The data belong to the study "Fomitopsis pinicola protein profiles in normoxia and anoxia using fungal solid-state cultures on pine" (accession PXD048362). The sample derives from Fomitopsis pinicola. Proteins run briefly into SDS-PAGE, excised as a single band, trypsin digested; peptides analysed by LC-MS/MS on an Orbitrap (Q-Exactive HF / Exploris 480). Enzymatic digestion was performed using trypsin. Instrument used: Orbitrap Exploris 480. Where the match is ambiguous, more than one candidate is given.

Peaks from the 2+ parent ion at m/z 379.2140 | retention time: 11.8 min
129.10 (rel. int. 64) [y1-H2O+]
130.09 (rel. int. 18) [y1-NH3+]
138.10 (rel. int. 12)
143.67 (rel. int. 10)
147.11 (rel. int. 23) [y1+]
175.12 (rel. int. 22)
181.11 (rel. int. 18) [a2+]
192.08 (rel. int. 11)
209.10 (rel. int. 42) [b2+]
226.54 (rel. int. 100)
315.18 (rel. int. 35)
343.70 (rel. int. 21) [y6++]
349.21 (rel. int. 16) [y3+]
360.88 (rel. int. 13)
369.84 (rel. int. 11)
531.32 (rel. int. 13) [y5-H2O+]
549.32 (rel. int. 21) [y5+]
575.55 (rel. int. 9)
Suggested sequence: AHTVTTK
Confidence: high
Runners-up: -
Chemical formula: C32H56N10O11; Calculated mass: 756.4130 Da; Explained intensity: 51%; Protein match: methionine--tRNA ligase (FOMPIDRAFT_101352, S8F2C8); Residues: 205-211